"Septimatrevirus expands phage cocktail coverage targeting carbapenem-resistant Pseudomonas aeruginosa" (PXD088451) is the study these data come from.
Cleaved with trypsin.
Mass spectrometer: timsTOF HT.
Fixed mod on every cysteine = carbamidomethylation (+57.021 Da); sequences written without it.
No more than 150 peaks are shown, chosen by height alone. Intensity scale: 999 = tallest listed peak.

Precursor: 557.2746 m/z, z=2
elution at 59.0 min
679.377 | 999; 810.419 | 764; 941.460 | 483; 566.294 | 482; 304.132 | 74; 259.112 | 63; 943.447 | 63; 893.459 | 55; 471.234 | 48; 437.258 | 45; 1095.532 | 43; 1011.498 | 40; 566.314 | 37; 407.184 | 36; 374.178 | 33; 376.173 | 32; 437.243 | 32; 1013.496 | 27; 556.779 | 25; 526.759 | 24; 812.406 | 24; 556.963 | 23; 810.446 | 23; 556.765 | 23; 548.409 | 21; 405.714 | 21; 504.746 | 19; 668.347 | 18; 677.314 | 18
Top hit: TAMMIEYVR [0.99]
Chemical formula: C48H80N12O14S2; Backbone bonds with an ion: 4 of 8; Precursor neutral mass: 1112.535 Da
Annotated peaks: y4 = 566.294, y5 +I = 679.377, y6 +M = 810.419, y6²⁺ = 405.714, y7 +M = 941.460, y7²⁺ = 471.234, b3 +TAM = 304.132, int MIE = 374.178, int MMI = 376.173